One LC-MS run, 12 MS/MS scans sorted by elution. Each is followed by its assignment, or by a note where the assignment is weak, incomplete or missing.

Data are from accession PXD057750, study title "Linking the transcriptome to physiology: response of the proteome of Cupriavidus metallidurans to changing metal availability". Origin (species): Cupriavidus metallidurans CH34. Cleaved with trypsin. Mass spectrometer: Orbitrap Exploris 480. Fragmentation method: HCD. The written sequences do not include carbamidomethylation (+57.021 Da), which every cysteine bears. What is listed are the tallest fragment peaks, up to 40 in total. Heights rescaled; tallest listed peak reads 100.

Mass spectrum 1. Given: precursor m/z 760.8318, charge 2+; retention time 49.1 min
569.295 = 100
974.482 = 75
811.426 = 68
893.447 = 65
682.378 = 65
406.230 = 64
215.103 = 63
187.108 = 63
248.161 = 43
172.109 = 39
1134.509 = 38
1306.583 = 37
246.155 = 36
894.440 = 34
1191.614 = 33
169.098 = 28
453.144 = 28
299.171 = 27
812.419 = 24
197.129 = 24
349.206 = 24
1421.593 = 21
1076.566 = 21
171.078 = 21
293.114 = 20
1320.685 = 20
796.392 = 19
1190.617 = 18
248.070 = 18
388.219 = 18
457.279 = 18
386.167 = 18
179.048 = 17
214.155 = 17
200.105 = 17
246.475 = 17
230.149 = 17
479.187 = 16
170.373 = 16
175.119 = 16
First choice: none found

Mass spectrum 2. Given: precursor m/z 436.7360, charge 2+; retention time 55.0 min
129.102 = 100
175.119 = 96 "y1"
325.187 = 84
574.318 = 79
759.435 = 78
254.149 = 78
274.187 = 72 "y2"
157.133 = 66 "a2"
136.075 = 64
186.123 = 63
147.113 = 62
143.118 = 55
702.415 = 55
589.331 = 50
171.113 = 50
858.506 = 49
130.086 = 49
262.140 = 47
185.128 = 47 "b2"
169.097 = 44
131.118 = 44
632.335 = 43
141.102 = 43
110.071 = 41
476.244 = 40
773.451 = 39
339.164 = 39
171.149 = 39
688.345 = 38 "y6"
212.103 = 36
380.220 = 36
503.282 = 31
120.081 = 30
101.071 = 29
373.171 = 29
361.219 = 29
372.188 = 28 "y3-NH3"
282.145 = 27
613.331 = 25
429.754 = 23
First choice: ALAMPDVR, about even, 50%

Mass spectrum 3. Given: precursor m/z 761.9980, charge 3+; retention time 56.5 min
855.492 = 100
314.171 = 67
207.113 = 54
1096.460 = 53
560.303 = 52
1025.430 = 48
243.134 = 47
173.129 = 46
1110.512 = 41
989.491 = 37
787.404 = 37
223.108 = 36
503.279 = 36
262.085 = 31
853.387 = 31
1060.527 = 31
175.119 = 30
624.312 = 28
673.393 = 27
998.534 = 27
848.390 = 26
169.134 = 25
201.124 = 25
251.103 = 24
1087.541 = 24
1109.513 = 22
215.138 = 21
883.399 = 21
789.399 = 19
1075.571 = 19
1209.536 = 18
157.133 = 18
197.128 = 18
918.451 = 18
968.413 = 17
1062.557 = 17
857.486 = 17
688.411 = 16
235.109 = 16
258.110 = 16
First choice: unknown

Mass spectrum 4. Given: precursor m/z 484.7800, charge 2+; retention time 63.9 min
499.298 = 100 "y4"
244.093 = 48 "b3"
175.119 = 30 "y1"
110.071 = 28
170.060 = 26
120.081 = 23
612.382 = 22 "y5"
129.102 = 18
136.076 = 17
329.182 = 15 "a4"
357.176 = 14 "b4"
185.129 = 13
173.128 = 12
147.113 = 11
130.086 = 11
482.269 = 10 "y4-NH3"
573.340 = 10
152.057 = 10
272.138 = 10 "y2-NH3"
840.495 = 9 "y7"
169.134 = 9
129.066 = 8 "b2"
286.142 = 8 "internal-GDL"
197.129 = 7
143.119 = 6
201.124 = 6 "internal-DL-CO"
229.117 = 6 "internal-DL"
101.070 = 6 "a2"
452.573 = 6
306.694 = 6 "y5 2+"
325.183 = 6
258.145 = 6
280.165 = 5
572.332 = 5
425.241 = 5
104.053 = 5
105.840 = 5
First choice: AGDLLPLNR, more likely than not, 80%

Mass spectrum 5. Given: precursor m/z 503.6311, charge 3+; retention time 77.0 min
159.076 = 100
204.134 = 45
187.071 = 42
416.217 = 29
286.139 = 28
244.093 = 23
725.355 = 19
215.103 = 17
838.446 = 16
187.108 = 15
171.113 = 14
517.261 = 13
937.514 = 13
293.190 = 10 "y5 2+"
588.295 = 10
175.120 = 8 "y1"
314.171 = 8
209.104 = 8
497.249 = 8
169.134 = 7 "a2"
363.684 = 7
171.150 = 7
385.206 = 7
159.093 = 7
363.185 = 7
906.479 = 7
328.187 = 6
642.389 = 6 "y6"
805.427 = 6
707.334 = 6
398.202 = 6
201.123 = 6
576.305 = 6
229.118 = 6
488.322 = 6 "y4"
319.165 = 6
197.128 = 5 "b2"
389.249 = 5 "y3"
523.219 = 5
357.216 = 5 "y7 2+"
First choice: VPVSVVGASAGPVITR, highly likely, 85%
Looks chimeric with: DAGLDVVLHATPDGK (3+, m/z 503.26): b2 (187.07), y2 (204.13), b3 (244.09), y5 (517.26), y6 (588.30), y7 (725.36)

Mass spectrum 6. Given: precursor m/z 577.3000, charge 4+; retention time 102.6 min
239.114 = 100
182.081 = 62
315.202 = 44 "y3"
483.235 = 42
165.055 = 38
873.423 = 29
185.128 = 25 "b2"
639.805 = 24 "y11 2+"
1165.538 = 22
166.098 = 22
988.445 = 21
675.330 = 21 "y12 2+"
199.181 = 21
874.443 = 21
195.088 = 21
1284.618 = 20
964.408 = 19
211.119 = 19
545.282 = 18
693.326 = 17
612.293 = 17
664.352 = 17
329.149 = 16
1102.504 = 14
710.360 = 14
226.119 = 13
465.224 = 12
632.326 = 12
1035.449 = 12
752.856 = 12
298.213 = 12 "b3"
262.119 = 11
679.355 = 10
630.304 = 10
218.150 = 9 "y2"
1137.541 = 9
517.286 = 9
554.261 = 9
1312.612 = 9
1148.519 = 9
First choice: LALLGDFNIAPEDRDVHDPAK, highly likely, 90%

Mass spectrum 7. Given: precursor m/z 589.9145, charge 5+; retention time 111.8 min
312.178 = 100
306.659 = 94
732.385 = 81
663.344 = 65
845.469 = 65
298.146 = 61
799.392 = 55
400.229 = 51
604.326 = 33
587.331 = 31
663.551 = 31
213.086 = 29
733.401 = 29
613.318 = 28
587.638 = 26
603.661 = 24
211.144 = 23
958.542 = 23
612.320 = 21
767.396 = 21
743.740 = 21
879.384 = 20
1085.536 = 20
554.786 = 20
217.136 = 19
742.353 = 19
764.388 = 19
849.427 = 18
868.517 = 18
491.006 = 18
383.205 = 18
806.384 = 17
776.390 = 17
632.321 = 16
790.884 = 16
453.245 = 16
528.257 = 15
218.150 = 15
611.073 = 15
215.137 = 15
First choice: no reliable match

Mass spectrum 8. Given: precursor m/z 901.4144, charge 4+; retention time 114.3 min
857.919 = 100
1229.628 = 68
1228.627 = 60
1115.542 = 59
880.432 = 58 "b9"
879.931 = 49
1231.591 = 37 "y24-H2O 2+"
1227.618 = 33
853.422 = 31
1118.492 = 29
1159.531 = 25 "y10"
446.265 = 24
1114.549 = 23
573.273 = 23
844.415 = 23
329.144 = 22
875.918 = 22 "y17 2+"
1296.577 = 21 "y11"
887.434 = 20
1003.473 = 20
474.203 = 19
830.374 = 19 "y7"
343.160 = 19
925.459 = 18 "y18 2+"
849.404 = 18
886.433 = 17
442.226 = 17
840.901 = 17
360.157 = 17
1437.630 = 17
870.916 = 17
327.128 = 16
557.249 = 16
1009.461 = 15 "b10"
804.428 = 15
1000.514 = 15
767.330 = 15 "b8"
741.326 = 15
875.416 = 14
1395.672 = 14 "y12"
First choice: DSAGHEGLLENGGAQWMVAGAGVVHSELPEQEDGR, highly likely, 90%
Looks chimeric with: MLDNVIDINYYAVEK (2+, m/z 900.45): b3 (360.16), y4 (446.27), b4 (474.20), b5 (573.27), y7 (886.43), y9 (1114.55)

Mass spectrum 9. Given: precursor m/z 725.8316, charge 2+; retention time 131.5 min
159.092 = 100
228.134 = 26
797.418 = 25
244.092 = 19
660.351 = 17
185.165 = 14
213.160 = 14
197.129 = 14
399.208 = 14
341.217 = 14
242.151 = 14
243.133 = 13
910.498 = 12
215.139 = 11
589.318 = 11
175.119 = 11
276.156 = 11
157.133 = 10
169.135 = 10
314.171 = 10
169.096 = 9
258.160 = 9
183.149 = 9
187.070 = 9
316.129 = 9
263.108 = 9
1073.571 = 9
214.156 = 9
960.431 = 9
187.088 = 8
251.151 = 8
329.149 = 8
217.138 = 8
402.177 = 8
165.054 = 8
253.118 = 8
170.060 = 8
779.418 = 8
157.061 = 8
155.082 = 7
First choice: unassigned

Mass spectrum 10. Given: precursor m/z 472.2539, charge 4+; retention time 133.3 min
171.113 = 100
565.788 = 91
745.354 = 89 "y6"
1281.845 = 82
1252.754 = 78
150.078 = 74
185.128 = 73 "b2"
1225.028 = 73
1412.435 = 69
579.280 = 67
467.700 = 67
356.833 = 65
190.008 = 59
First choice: ALLAELITRCETGPWR, about even, 40%

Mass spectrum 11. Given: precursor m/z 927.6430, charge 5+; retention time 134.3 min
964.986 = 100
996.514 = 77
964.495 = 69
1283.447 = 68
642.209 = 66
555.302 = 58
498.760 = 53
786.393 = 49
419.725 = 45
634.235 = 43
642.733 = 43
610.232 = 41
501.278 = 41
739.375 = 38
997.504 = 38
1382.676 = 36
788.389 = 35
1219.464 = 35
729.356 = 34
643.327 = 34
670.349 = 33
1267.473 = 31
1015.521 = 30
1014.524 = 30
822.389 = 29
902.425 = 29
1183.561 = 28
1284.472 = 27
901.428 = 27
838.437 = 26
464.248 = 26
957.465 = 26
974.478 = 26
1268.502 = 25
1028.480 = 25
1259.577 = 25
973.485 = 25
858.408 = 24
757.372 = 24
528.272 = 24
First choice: not identified

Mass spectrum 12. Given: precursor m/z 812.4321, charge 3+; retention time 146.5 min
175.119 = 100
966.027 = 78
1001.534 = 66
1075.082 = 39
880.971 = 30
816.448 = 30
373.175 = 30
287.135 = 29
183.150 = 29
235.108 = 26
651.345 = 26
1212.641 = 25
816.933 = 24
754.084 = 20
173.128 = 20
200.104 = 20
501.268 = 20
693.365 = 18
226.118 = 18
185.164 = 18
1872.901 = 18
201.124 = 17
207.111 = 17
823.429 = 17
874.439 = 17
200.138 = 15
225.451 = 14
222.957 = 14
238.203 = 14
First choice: unknown